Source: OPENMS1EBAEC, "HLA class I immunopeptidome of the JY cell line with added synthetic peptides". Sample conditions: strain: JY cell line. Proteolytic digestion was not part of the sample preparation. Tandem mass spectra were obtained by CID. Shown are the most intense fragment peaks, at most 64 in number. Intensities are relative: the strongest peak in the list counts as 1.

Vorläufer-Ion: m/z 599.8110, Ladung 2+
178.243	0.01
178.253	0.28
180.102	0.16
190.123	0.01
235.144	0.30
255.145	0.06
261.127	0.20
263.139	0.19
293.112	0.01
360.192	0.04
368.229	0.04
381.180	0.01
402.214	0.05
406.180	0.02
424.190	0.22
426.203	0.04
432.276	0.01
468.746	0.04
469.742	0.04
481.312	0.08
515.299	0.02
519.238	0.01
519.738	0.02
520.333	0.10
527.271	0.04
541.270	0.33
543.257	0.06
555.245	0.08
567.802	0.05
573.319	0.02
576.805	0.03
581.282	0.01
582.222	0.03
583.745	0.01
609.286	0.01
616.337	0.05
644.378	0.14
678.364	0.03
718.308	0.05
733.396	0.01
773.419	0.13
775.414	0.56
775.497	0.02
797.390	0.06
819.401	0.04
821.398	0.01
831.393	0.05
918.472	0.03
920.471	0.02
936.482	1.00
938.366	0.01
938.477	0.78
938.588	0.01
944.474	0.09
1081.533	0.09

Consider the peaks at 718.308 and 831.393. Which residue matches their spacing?
Gap: 113.085 | Match: leucine or isoleucine (L/I) | Residue mass: 113.084

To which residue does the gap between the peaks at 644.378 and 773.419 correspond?
With a residue mass of 129.043, glutamate (E) matches the gap of 129.041.

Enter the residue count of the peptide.
Number of residues: 9.

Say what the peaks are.
255.15,y2
368.23,y3
481.31,y4
644.38,y5
773.42,y6
936.48,y7
468.75,y7²⁺
263.14,b2
426.20,b3
555.25,b4
718.31,b5
831.39,b6
944.47,b7
1081.53,b8
541.27,b8²⁺
918.47,y7-H2O
235.14,a2
293.11,int(YE)

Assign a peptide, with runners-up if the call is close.
1. YVYEYLLHV 99%
Likely co-fragmented peptide: LM[+15.9949]YPYIFHV [z=2] - b2 261.13, y3 402.21, b3 424.19, y4 515.30, y5 678.36, y6 775.41, b6 797.39, y7 938.48